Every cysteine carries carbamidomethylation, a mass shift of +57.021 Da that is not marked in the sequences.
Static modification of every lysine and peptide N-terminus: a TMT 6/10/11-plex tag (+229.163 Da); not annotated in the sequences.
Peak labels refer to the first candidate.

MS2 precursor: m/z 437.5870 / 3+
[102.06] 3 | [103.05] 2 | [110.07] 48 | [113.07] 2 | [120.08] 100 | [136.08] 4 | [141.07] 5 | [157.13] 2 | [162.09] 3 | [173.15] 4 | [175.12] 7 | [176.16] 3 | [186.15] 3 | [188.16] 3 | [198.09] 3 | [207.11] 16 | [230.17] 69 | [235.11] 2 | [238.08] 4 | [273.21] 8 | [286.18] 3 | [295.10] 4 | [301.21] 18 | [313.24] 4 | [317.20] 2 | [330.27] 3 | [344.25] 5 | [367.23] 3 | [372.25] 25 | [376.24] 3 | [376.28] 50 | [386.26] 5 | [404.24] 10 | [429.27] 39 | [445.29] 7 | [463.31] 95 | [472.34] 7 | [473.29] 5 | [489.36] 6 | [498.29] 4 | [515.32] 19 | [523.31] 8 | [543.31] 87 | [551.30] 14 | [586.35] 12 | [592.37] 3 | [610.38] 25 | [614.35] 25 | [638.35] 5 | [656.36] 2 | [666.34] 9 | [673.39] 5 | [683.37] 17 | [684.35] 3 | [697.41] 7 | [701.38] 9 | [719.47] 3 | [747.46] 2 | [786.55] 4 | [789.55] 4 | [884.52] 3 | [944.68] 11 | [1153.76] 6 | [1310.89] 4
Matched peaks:
y(1) +K	376.28
y(2) +S	463.31
y(3) +F	610.38
y(4) +S	697.41
b(1) +A	301.21
b(2) +A	372.25
b(3) +G	429.27
b(4) +N	543.31
b(5) +A	614.35
b(6) +S	701.38
y(2)-H2O	445.29
y(3)-H2O	592.37
b(6)-H2O	683.37
b(6)-NH3	684.35
a(1)	273.21
a(2)	344.25
a(4)	515.32
a(5)	586.35
a(6)	673.39
int(SF-CO)	207.11
int(SF)	235.11
F immonium	120.08
intact tag	230.17
Candidates, best first: {"AAGNASFSK": "99%"}
Calculated monoisotopic mass: 1309.7396 Da
Share of listed intensity explained: 74%
Bonds covered: 8 of 8
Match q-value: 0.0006
From protein: Histone deacetylase complex subunit SAP30 (SAP30, O75446)
Observed mass: 1309.739 Da
Stretches of unproven order: none

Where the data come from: The material is from Homo sapiens. The sample: strain: iPSC line with NKX2-1 GFP and SFTPC tdTomato reporters; material: iPSC-derived alveolar epithelial type 2 cells; genotype: doxycycline-inducible KRAS G12D in AAVS1; extract: whole proteome; tmt mix: doxycycline vs vehicle. Digestion enzyme: trypsin. Which instrument? Q Exactive HF-X. Fragment m/z values are singly charged equivalents where a charge could be assigned, and as recorded otherwise.